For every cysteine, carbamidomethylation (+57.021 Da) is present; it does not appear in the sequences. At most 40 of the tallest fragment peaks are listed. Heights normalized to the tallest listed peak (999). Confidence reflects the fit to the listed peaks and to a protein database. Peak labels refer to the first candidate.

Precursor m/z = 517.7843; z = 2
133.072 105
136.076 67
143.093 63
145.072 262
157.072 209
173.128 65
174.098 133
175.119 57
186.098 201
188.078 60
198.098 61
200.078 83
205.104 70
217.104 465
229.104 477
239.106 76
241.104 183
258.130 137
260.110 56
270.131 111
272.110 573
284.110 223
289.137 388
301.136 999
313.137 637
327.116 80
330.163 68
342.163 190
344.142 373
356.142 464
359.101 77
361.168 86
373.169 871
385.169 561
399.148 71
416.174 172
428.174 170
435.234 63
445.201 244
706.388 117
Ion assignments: 706.388 is y6, 136.076 is immonium Y, 173.128 is a2, 435.234 is y3, 175.119 is y1
Top candidate: LSQSALPYR
Estimated probability: 35%
Close rivals: something else - 65%

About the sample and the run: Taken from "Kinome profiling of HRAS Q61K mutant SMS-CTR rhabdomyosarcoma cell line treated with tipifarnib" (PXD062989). Source species: Homo sapiens. Experimental condition: strain: SMS-CTR; material: rhabdomyosarcoma cell line; genotype: HRAS Q61K mutant; extract: multiplexed kinase inhibitor bead enrichment. The peptides result from digestion with trypsin. Peptides were fragmented with HCD and the spectra were recorded on Q Exactive HF.